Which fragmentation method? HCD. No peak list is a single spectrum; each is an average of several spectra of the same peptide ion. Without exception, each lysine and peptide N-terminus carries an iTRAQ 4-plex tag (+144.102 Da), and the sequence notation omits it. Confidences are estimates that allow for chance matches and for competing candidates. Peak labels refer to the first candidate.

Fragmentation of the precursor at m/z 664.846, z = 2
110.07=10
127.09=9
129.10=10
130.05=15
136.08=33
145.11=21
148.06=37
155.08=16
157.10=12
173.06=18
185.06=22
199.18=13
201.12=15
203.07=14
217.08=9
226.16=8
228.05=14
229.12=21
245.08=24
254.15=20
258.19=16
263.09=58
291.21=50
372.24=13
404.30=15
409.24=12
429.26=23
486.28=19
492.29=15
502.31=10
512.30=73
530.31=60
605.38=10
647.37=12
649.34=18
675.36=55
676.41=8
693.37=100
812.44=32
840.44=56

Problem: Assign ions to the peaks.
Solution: 148.06 [y1], 263.09 [y2], 258.19 [b1], 372.24 [b2], 429.26 [b3], 530.31 [b4], 693.37 [b5], 840.44 [b6], 130.05 [y1-H2O], 245.08 [y2-H2O], 512.30 [b4-H2O], 675.36 [b5-H2O], 502.31 [a4], 812.44 [a6], 201.12 [int ID-CO], 229.12 [int ID], 136.08 [imm. Y], 145.11 [tag ion]

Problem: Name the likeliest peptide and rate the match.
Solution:
#1 LNGTYFIIDE, probability 99%

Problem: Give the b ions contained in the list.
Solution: b1, b2, b3, b4, b5 and b6.

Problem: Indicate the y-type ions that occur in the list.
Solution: y1 and y2.

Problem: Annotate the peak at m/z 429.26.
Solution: The ion observed at m/z 429.26 is b3. It represents the first 3 residues (LNG), charge 1+.